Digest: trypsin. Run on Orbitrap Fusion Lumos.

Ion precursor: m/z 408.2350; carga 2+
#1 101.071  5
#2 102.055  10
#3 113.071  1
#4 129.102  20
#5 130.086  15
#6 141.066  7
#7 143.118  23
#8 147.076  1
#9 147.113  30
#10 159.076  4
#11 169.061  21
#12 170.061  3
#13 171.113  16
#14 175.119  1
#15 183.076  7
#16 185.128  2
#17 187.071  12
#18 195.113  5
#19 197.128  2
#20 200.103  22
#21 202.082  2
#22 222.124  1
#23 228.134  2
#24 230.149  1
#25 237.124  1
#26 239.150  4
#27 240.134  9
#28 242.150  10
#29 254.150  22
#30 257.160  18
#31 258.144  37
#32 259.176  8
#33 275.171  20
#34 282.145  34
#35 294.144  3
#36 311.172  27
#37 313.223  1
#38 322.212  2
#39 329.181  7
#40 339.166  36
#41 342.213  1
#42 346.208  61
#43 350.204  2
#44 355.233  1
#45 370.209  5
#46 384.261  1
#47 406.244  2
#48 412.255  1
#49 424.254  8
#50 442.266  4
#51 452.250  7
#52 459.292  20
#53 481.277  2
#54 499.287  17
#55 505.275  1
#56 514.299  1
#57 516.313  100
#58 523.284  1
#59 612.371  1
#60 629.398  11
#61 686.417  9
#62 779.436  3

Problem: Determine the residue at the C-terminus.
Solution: Residue: lysine (K).

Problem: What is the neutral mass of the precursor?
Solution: 814.455 Da, i.e. (m/z − 1.00728) × 2.

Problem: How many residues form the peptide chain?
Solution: A total of 8 residues.

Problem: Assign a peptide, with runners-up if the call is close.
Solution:
1. EGLGLAQK	99%

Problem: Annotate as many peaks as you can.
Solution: 101.071 imm(Q) | 102.055 a1 | 129.102 y1-H2O | 130.086 y1-NH3 | 143.118 int GL-CO | 147.113 y1 | 159.076 a2 | 169.061 b2-H2O | 171.113 int GL | 185.128 int LA | 187.071 b2 | 200.103 int AQ | 228.134 int GLG | 230.149 y4(2+) | 242.150 int GLA | 257.160 y2-H2O | 258.144 y2-NH3 | 275.171 y2 | 282.145 b3-H2O | 329.181 y3-NH3 | 339.166 b4-H2O | 346.208 y3 | 355.233 int LGLA | 370.209 int GLAQ | 442.266 y4-NH3 | 452.250 b5-H2O | 459.292 y4 | 499.287 y5-NH3 | 516.313 y5 | 523.284 b6-H2O | 612.371 y6-NH3 | 629.398 y6 | 686.417 y7